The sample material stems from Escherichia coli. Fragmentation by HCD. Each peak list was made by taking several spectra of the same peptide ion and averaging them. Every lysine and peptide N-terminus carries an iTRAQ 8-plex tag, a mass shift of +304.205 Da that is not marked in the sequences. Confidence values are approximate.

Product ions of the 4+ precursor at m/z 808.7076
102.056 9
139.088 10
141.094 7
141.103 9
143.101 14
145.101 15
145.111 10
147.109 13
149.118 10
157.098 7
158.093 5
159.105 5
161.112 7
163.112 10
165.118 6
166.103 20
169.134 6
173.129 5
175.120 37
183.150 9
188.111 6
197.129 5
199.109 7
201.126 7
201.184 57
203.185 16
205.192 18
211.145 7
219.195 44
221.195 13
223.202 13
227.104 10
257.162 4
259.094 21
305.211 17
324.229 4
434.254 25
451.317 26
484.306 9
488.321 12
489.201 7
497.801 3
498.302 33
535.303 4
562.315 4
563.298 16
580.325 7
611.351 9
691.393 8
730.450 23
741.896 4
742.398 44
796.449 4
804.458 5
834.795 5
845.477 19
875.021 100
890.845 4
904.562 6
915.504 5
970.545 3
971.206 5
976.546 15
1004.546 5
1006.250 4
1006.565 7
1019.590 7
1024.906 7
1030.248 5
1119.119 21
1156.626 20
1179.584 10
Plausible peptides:
* EEKPEFDPILLRPVDDLELTVR (strong, 90%)
Modified residues: only the fixed ones | Chemical formula: C132[13C]14H239N35[15N]2O44 | Theoretical neutral mass: 3230.8012 Da | Species: Escherichia coli | Order taken from the database: P4-E5, F6-D7, P8-R12, P13-D15, L17-E18, L19-V21
Ions assigned:
175.120,y1+
488.321,y4+
730.450,y6+
845.477,y7+
1156.626,y10+
875.021,y15++
1119.119,y19++
434.254,b1+
563.298,b2+
498.302,b3++
611.351,b5++
742.398,b7++
796.449,b15+++
834.795,b16+++
915.504,b18+++
158.093,y1-NH3+
257.162,y2-NH3+
535.303,a2+
804.458,parent-NH3++++
169.134,internal-PV-CO
173.129,internal-TV-CO
183.150,internal-PI-CO
197.129,internal-PV
199.109,internal-PE-CO
201.126,internal-TV
211.145,internal-PI
227.104,internal-PE
324.229,internal-PIL
489.201,internal-PEFD
102.056,immonium E
305.211,intact tag